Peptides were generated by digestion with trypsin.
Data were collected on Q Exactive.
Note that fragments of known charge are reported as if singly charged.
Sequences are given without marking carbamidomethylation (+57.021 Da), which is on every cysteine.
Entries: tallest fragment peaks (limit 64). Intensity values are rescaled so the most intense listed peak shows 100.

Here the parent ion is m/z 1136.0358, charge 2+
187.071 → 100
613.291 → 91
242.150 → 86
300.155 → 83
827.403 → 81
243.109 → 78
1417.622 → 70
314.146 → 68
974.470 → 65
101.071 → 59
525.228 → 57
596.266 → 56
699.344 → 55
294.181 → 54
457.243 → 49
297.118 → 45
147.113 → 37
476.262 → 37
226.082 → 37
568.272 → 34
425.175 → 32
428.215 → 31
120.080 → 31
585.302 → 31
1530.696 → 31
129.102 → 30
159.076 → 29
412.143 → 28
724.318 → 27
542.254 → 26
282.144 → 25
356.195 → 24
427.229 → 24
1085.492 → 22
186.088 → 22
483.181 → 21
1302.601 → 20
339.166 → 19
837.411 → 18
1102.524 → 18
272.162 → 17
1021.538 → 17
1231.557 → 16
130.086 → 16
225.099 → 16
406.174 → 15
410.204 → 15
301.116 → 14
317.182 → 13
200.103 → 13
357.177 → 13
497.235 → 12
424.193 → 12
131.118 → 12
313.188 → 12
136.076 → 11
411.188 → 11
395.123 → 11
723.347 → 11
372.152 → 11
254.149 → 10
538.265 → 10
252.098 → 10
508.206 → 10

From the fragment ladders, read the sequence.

Precursor: m/z 1136.0358; charge: 2+; neutral mass: 2270.057 Da.

In the y series, reading runs from the C-terminus and begins at water plus a proton (19.018):
y1 147.113: +128.095 = K
y2 294.181: +147.068 = F
y3 457.243: +163.062 = Y
y4 585.302: +128.059 = Q
y5 699.344: +114.042 = N
y ion 827.403: +128.059 = possibly Q, or A + G
y ion 974.470: +147.067 = F
y ion 1102.524: +128.054 = Q
y ion 1231.557: +129.033 = E
y ion 1302.601: +71.044 = A
y ion 1417.622: +115.021 = D
How far from the last y ion to MH+? 853.44 = an open gap

From a start of one proton (1.007), the b ions read from the N-terminal end:
b ion 187.071: +186.064 = possibly W, or A + D, or E + G
b ion 300.155: +113.084 = L/I
b ion 428.215: +128.060 = Q
b ion 542.254: +114.039 = N
b ion 613.291: +71.037 = A

b 613.291 plus y 1417.622 differs from the neutral mass plus two protons by 241.16 = possibly L/I + Q

Partial sequence: <gap 186.064>LQNA<gap 241.16>DAEQF<gap 128.059>NQYFK. Leu and Ile weigh the same, so both are written L.

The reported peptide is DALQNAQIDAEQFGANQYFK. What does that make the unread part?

- DA: calculated 186.064, observed 186.064
- QI: calculated 241.143, observed 241.16
- GA: calculated 128.059, observed 128.059
The whole peptide comes to 2270.060 Da, against 2270.057 measured.

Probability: 99%
Identified fragments:
ion	m/z
imm Q	101.071
imm F	120.080
y1-H2O	129.102
y1-NH3	130.086
imm Y	136.076
y1	147.113
a2	159.076
internal NA	186.088
b2	187.071
internal AQ	200.103
internal LQ	242.150
internal QN	243.109
a3	272.162
b3-H2O	282.144
y2	294.181
b3	300.155
internal ALQ	313.188
internal QNA	314.146
internal QID	357.177
internal NQY	406.174
b4-H2O	410.204
b4-NH3	411.188
internal ALQN	427.229
b4	428.215
y3	457.243
b5-NH3	525.228
b5	542.254
y4-NH3	568.272
y4	585.302
b6-NH3	596.266
b6	613.291
y5	699.344
b7-H2O	723.347
b7-NH3	724.318
y7	827.403
b8-NH3	837.411
y8	974.470
y9-NH3	1085.492
y9	1102.524
y10	1231.557
y11	1302.601
y12	1417.622